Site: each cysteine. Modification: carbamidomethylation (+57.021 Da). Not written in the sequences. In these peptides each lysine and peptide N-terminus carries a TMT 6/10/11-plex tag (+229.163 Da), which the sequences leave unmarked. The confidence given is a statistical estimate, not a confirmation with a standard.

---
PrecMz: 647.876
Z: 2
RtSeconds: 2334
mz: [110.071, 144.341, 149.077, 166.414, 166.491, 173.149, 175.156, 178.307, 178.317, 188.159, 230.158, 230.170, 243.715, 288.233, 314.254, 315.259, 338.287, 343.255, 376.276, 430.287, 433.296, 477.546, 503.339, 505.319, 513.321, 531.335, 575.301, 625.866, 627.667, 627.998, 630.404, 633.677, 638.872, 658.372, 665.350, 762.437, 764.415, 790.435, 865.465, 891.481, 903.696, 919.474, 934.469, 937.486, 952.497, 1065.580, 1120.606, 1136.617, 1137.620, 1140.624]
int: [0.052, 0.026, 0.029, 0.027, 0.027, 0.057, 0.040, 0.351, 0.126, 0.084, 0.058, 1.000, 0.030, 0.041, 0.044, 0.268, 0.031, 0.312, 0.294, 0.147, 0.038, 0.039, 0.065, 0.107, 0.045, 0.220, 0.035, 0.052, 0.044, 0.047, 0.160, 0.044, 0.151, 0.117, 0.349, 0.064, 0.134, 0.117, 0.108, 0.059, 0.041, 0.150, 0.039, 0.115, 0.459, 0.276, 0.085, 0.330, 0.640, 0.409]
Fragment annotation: 376.276 -> y1 +K | 505.319 -> y2 +E | 665.350 -> y3 +C | 764.415 -> y4 +V | 865.465 -> y5 +T | 952.497 -> y6 +S | 343.255 -> b1 +L | 430.287 -> b2 +S | 531.335 -> b3 +T | 630.404 -> b4 +V | 790.435 -> b5 +C | 919.474 -> b6 +E | 513.321 -> b3-H2O | 315.259 -> a1 | 503.339 -> a3 | 762.437 -> a5 | 891.481 -> a6 | 638.872 -> p-H2O^2 | 230.170 -> tag ion
Candidates, best first:
1) LSTVCEK (prob. 99%)
Modifications: only the fixed ones
Calculated mass: 1293.7368 Da
Share of listed intensity explained: 55%
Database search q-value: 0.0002
Residues whose order the peaks leave open: none

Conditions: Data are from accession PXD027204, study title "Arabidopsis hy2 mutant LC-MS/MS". The sample analysed here came from Arabidopsis thaliana. Recorded for this sample: strain: Col-4; material: seedlings; genotype: wild type; medium: half-strength Murashige and Skoog, 1% sucrose, agar; fraction: 5. The peptides result from digestion with trypsin. Fragmentation: HCD; instrument: Orbitrap Fusion Lumos.